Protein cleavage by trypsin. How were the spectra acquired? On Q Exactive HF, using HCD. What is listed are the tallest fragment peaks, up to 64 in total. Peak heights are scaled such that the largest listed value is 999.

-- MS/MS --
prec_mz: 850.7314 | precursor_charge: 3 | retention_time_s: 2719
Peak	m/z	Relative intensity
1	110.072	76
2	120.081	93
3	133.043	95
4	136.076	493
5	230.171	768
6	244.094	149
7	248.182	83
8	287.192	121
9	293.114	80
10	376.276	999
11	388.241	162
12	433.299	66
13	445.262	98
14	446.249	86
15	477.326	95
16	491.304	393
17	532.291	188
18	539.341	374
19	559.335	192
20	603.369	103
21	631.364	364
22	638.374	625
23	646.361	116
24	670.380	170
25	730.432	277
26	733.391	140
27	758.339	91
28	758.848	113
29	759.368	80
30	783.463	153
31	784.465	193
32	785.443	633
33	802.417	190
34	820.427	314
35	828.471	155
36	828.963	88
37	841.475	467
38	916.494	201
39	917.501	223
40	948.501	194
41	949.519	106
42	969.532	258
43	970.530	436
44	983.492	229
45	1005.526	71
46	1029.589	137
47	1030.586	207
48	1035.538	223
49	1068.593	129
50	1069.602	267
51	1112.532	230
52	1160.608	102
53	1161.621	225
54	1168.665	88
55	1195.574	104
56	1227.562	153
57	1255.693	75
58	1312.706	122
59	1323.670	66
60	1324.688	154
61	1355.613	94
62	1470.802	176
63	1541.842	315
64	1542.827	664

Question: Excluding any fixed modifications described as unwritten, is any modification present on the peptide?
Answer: Yes; a TMT 6/10/11-plex tag on the N-terminus, carbamidomethylation on C11 and a TMT 6/10/11-plex tag on K17.

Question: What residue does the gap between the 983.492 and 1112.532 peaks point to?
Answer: Taking the difference yields 129.040, in agreement with glutamate (E), residue mass 129.043.

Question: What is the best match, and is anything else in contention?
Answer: [+229.1629]-SEISSSYEDQC[+57.0215]SYFFDK[+229.1629], 99%

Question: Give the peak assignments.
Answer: [(376.28, "y1"), (230.17, "tag ion"), (785.44, "y4"), (638.37, "y3"), (136.08, "Y immonium"), (491.30, "y2"), (820.43, "b6"), (1112.53, "b8"), (983.49, "b7"), (1035.54, "y6"), (948.50, "y5"), (559.34, "b3"), (802.42, "b6-H2O"), (1227.56, "b9"), (733.39, "b5"), (646.36, "b4"), (1195.57, "y7"), (133.04, "C(cam) immonium"), (1355.61, "b10"), (120.08, "F immonium"), (446.25, "b2")]
Likely also present: [+229.1629]-GTGSVVGELMYK[+229.1629] (2+, m/z 849.98): b2 388.24, b3 445.26, b4 532.29, y2 539.34, b5 631.36, y3 670.38, b6 730.43, y4 783.46, b8 916.49, y6 969.53, y7 1068.59